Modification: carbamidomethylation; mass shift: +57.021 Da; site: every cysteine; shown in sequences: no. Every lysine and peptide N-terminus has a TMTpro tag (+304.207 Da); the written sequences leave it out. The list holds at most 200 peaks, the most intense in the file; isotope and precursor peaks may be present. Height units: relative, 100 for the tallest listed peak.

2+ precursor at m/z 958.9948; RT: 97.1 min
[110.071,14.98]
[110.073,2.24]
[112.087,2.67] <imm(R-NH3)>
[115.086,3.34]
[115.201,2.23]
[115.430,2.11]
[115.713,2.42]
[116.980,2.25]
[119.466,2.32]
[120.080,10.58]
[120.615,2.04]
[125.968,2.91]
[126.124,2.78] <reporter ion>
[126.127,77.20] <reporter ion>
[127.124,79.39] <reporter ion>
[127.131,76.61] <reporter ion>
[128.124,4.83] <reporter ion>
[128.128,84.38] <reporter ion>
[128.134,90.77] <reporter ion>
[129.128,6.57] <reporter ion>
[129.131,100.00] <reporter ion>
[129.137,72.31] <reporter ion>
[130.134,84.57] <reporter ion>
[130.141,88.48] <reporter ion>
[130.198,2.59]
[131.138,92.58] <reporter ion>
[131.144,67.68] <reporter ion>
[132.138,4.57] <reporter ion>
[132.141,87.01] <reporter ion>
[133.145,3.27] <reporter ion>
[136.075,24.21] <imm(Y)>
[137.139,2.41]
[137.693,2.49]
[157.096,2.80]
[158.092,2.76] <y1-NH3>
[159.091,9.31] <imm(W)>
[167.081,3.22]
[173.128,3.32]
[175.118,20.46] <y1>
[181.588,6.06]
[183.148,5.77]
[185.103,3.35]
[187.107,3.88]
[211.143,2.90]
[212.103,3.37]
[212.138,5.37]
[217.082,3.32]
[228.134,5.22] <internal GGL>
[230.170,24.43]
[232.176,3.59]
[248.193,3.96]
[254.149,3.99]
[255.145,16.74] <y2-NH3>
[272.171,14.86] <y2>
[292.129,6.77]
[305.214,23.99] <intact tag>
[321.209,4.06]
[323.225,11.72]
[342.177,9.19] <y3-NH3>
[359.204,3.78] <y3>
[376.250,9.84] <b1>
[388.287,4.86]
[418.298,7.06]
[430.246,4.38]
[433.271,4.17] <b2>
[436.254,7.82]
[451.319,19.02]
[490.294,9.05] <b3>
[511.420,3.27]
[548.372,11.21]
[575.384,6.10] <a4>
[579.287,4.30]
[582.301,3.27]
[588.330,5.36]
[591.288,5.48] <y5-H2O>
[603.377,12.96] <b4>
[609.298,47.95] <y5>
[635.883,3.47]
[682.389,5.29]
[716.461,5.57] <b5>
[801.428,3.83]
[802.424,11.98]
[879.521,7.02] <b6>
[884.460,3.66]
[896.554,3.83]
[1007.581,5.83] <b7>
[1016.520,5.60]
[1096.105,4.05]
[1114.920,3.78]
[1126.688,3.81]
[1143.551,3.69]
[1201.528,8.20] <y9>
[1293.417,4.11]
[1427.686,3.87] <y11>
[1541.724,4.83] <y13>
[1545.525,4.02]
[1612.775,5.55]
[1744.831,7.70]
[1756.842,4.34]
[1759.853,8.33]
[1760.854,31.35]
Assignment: AGGLIYQWDSYSPR [0.99]
Modifications: only the fixed ones | Molecular formula: C82[13C]7H130N20[15N]2O25 | Precursor error: -0.1 ppm | Matched intensity: 79% | Bonds covered: 11 of 13 | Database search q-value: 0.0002 | Protein: Trafficking protein particle complex subunit 4 (Trappc4, Q9ES56) | Measured neutral mass: 1915.975 Da | Residues whose order the peaks leave open: W8-D9, S10-Y11

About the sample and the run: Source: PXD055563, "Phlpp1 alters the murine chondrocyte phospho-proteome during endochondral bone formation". Taxonomy: Mus musculus. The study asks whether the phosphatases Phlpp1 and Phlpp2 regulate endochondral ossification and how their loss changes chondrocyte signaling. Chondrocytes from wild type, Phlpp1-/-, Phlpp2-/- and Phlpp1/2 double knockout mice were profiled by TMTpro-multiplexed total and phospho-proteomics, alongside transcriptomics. The sample: material: chondrocytes; extract: total protein (unenriched); fraction: 10. The peptides come from proteins digested with trypsin. The experiment used Orbitrap Fusion Lumos as its mass spectrometer.